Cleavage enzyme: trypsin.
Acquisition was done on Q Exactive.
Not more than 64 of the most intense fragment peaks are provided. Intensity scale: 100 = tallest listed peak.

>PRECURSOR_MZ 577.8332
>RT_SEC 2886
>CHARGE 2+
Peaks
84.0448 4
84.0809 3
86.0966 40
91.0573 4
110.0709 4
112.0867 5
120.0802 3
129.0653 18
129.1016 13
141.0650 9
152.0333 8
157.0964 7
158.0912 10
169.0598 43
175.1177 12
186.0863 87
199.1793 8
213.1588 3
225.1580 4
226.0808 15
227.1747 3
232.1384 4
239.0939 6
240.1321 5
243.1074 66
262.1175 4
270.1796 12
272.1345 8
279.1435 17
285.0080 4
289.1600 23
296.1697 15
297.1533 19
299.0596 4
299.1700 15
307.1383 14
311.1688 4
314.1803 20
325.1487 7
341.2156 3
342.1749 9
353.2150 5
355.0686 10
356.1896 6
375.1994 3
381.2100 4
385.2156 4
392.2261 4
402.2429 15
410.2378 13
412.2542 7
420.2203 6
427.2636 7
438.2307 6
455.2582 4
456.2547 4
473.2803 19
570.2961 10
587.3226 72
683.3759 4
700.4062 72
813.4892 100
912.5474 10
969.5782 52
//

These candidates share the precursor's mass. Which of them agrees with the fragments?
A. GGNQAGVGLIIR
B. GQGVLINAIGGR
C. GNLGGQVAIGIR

The answer is B.

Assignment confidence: high, 99%
Identified fragments:
| m/z | ion |
|---|---|
| 84.0448 | Imm-Q-NH3 |
| 86.0966 | Imm-L/I |
| 112.0867 | Imm-R-NH3 |
| 129.1016 | int(GV-CO) |
| 157.0964 | int(GV) |
| 158.0912 | a2+ |
| 169.0598 | b2-NH3+ |
| 175.1177 | y1+ |
| 186.0863 | b2+ |
| 199.1793 | int(LI-CO) |
| 213.1588 | int(VL) |
| 226.0808 | b3-NH3+ |
| 227.1747 | int(LI) |
| 232.1384 | y2+ |
| 243.1074 | b3+ |
| 270.1796 | int(GVL) |
| 272.1345 | y3-NH3+ |
| 289.1600 | y3+ |
| 299.1700 | int(INA) |
| 314.1803 | a4+ |
| 325.1487 | b4-NH3+ |
| 341.2156 | int(LIN) |
| 342.1749 | b4+ |
| 356.1896 | int(NAIG) |
| 385.2156 | y4-NH3+ |
| 402.2429 | y4+ |
| 412.2542 | int(LINA) |
| 427.2636 | a5+ |
| 438.2307 | b5-NH3+ |
| 455.2582 | b5+ |
| 456.2547 | y5-NH3+ |
| 473.2803 | y5+ |
| 570.2961 | y6-NH3+ |
| 587.3226 | y6+ |
| 683.3759 | y7-NH3+ |
| 700.4062 | y7+ |
| 813.4892 | y8+ |
| 969.5782 | y10+ |